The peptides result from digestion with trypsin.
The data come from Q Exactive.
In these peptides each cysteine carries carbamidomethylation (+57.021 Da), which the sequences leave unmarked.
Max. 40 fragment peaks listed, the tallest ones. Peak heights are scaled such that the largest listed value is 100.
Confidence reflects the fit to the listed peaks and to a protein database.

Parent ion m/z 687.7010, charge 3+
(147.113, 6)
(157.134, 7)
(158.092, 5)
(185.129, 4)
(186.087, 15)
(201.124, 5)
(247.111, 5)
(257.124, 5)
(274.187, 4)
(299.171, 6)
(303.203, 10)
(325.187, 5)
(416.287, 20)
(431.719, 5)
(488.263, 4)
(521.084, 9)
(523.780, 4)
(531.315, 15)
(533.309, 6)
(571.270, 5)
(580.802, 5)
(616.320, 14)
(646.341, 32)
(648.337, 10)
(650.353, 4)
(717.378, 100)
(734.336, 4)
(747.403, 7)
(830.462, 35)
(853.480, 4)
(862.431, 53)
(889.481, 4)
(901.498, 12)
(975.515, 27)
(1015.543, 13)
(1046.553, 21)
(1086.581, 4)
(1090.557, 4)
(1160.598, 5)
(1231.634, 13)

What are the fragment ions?
147.113 y1+; 157.134 int(LA-CO); 158.092 int(AN-CO); 185.129 int(LA); 186.087 int(AN); 257.124 int(ANA); 299.171 int(IAN); 303.203 y3+; 416.287 y4+; 431.719 b8++; 488.263 b9++; 523.780 b10++; 531.315 y5+; 533.309 b5+; 580.802 b11++; 616.320 b12++; 646.341 y6+; 648.337 b6+; 717.378 y7+; 747.403 b7+; 830.462 y8+; 862.431 b8+; 901.498 y9+; 975.515 b9+; 1015.543 y10+; 1046.553 b10+; 1086.581 y11+; 1160.598 b11+; 1231.634 b12+

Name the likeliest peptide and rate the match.
#1 KLAGYDVDIANAIAN(deam)DLGVK (confidence 99%)

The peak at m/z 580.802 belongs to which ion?
The peak at m/z 580.802 is the ion b11++, which here means the first 11 residues (KLAGYDVDIAN), charge 2+.